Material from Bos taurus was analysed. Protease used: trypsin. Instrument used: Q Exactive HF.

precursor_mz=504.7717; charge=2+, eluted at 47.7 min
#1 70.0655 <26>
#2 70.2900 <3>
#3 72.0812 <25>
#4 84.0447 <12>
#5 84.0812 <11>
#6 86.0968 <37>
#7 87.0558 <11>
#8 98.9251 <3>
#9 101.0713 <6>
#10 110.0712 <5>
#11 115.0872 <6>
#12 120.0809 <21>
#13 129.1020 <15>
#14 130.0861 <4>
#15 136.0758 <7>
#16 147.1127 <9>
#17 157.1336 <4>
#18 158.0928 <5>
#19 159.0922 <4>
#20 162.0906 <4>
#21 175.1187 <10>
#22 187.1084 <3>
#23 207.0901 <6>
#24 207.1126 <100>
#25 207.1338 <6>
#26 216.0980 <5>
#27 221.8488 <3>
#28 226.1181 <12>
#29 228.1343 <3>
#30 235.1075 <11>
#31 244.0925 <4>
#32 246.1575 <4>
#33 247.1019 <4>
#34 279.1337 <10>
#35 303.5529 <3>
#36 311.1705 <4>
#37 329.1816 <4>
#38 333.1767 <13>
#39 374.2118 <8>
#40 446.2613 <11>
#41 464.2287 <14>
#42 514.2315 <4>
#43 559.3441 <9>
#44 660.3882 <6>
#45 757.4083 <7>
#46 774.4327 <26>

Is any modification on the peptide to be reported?
None to report.

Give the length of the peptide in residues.
It contains 9 residues.

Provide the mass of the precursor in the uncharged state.
1007.529 Da, i.e. (m/z − 1.00728) × 2.

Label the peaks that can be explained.
E-18 immonium = 84.0447; K-17 immonium = 84.0812; L/I immonium = 86.0968; N immonium = 87.0558; F immonium = 120.0809; y1-18 = 129.1020; y1-17 = 130.0861; y1 = 147.1127; a2 = 207.1126; internal NT = 216.0980; b2 = 235.1075; internal NTL-18 = 311.1705; internal NTL = 329.1816; y3 = 333.1767; y4 = 446.2613; y5 = 559.3441; y6 = 660.3882; y7-17 = 757.4083; y7 = 774.4327

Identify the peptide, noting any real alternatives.
SFNTLLGEK, probability 99%

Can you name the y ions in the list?
y1, y3, y4, y5, y6 and y7.